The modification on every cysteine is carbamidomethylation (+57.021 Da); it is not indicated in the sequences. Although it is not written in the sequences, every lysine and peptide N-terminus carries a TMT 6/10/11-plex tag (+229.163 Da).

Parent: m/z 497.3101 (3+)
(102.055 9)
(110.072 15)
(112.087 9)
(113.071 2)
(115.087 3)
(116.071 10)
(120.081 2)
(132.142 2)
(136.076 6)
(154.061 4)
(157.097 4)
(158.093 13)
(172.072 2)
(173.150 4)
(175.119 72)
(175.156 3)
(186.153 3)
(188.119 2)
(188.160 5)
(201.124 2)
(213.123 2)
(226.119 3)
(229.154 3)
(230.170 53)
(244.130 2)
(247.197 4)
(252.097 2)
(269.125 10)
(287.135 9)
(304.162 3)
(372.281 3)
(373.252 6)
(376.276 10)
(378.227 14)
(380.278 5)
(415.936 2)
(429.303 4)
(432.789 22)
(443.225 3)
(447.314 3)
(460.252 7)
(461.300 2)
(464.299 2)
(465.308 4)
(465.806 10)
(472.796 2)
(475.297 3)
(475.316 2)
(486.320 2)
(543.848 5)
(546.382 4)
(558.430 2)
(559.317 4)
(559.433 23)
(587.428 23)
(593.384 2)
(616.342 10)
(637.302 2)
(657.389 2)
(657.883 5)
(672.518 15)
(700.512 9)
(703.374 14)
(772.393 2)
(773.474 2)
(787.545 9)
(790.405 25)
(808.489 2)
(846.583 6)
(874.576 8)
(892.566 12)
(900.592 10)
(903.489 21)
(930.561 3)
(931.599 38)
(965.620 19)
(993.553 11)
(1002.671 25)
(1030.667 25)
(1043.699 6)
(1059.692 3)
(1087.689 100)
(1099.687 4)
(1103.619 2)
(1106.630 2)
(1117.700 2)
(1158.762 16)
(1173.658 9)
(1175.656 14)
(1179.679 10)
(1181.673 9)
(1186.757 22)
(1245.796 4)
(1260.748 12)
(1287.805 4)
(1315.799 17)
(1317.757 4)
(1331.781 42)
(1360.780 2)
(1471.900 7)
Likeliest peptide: KISSGVGVER - near certain, 99%
Mods: only the fixed ones; Molecular formula: C59[13C]8H118N16[15N]2O19; Share of listed intensity explained: 61%; Backbone bonds with an ion: 9 of 9; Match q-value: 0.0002; Protein: Large ribosomal subunit protein bL19 (rplS, P66082); Protein positions: 65-74
Annotation: {"1087.689": "b7", "175.119": "y1", "230.170": "whole tag", "931.599": "b5", "790.405": "y8", "1002.671": "a6", "1030.667": "b6", "559.433": "a1", "587.428": "b1", "1186.757": "b8", "903.489": "y9", "1315.799": "b9", "1158.762": "a8", "672.518": "a2", "703.374": "y7", "158.093": "y1-17", "616.342": "y6", "102.055": "immonium E", "112.087": "immonium R-17", "287.135": "y2-17", "787.545": "b3", "700.512": "b2", "874.576": "b4", "460.252": "y4", "846.583": "a4", "157.097": "int. GV", "559.317": "y5", "1287.805": "a9", "1059.692": "a7", "443.225": "y4-17", "304.162": "y2", "226.119": "int. SGV-18", "201.124": "int. IS", "244.130": "int. SGV", "772.393": "y8-18"}

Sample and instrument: Organism: Staphylococcus aureus. enzyme=trypsin. Instrument for these spectra: Q Exactive.